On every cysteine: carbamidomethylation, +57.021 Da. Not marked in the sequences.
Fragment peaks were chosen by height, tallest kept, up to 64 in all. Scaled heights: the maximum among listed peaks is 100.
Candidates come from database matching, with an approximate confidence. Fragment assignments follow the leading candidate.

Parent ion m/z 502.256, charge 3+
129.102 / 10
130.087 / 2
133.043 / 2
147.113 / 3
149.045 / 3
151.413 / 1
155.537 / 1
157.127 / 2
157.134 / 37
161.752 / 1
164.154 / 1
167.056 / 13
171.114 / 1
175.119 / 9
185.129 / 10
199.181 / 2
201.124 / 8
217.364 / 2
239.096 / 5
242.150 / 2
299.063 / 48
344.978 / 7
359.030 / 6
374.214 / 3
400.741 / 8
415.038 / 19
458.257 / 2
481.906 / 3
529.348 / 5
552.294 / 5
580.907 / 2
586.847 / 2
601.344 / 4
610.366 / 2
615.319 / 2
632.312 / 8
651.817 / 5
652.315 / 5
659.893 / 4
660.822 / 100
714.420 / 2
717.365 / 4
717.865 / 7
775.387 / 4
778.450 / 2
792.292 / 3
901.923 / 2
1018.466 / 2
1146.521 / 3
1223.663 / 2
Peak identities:
  175.119 y1 +R
  529.348 y4 +ILQ
  400.741 y6 2+ +RD
  458.257 y7 2+ +D
  552.294 y9 2+ +TS
  632.312 y10 2+ +C
  660.822 y11 2+ +G
  717.365 y12 2+ +L
  185.129 b2 +AL
  242.150 b3 +G
  651.817 y11-H2O 2+
  652.315 y11-NH3 2+
  157.134 a2
  171.114 int. LG
  133.043 imm(C(cam))
  717.865 y12 2+ isotope
Shortlist:
#1 ALGCTSDRDILQR 99%
Elemental formula: C60H105N21O22S
Matched intensity: 54%
Protein match: DNA-directed RNA polymerase subunit beta (PBANKA_0312400, A0A509AK81)
Protein's organism: Plasmodium berghei
Residues the ladder does not order: T5-S6, R8-D9, I10-Q12

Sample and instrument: Sample from Plasmodium berghei ANKA. Proteins separated by SDS-PAGE, 180-220 kDa band excised, in-gel trypsin digestion, TiO2 then Fe-NTA phosphopeptide enrichment; nanoLC C18 90 min gradient, Orbitrap Fusion Lumos DDA with HCD. The sample: strain: ANKA. The protein sample was treated with trypsin for digestion. The instrument was Orbitrap Fusion Lumos.